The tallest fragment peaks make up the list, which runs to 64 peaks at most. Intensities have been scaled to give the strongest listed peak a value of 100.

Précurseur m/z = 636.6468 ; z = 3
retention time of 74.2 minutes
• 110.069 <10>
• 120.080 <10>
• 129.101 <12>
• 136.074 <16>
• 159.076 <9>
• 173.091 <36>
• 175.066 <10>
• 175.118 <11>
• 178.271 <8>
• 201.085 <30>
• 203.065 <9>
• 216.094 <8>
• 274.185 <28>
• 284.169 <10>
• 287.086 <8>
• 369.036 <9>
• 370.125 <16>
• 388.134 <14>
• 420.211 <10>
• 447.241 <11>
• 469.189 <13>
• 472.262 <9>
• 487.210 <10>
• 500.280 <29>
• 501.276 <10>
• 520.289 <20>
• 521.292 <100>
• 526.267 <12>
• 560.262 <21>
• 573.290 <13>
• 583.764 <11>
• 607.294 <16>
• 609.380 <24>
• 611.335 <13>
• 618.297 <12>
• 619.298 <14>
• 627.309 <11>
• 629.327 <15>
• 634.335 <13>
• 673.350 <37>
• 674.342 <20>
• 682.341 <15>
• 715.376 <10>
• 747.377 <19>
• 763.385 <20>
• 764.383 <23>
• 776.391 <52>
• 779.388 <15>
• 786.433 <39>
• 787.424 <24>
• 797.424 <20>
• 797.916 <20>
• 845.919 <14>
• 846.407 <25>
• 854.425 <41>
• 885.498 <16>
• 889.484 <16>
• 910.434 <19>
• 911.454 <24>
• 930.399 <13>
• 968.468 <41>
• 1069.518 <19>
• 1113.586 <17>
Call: AENTELHSHIFEPEVR
Certainty: 99%
Other possibilities: n/a
Mods: none
Formula: C83H126N24O28
Precursor mass error: +0.6 ppm
Explained intensity: 31%
Residues the ladder does not order: A1-E2, N3-H7, S8-H9, P13-E14
Labelled peaks:
m/z 110.069: H immonium
m/z 120.080: F immonium
m/z 173.091: a2
m/z 175.118: y1
m/z 201.085: b2
m/z 274.185: y2
m/z 500.280: y4
m/z 629.327: y5
m/z 673.350: y11-H2O++
m/z 776.391: y6
m/z 845.919: y14-NH3++
m/z 854.425: y14++
m/z 889.484: y7
m/z 910.434: y15-NH3++
m/z 1113.586: y9

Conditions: The digest was prepared with trypsin. Dissociation method: HCD.